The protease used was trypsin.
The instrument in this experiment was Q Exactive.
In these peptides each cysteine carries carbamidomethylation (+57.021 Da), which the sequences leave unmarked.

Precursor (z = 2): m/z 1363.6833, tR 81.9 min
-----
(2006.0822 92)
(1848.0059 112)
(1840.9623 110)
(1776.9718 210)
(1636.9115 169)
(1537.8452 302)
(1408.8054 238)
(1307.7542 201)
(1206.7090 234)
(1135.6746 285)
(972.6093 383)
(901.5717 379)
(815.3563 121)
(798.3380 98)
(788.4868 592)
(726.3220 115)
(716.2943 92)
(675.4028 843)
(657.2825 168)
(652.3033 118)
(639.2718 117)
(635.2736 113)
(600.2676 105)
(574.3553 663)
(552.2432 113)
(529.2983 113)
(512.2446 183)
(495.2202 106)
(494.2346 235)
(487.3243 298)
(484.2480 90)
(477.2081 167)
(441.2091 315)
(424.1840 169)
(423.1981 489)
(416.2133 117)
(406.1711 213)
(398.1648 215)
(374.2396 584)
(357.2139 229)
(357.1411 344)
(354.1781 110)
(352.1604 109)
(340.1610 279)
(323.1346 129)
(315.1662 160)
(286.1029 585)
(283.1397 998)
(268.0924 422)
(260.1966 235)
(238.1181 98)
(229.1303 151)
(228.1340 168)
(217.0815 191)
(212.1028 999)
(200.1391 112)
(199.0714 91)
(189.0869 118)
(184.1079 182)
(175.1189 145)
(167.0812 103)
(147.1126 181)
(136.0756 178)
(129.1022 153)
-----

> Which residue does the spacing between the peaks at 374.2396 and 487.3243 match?
The match is leucine or isoleucine (L/I): gap 113.0847, residue mass 113.0841.

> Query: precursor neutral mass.
2725.352 Da, the result of (m/z minus 1.00728) times 2.

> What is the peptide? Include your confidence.
DTSAPNAGTAGM[Oxidation]VETTAYALLTSLNLK
Certainty: 99%
Also possible: nothing close

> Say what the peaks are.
{"212.1028": "int. PN", "283.1397": "int. APN", "675.4028": "y(6)", "574.3553": "y(5)", "788.4868": "y(7)", "286.1029": "b(3)-H2O", "374.2396": "y(3)", "972.6093": "y(9)", "901.5717": "y(8)", "357.1411": "b(4)-H2O", "441.2091": "int. PNAGT", "1537.8452": "y(14)", "487.3243": "y(4)", "1135.6746": "y(10)", "340.1610": "int. PNAG", "1408.8054": "y(13)", "260.1966": "y(2)", "1206.7090": "y(11)", "357.2139": "y(3)-NH3", "1776.9718": "y(17)-CH4SO", "1307.7542": "y(12)", "217.0815": "b(2)", "512.2446": "int. PNAGTA", "184.1079": "int. PN-CO", "147.1126": "y(1)", "136.0756": "imm. Y", "1636.9115": "y(15)", "657.2825": "b(7)", "228.1340": "int. LN", "315.1662": "int. SLN", "129.1022": "y(1)-H2O", "815.3563": "b(9)", "189.0869": "a(2)", "639.2718": "b(7)-H2O", "416.2133": "int. TSLN", "1848.0059": "y(18)-CH4SO", "200.1391": "int. LN-CO", "354.1781": "int. APNA", "1840.9623": "y(17)", "2006.0822": "y(20)-CH4SO", "199.0714": "b(2)-H2O"}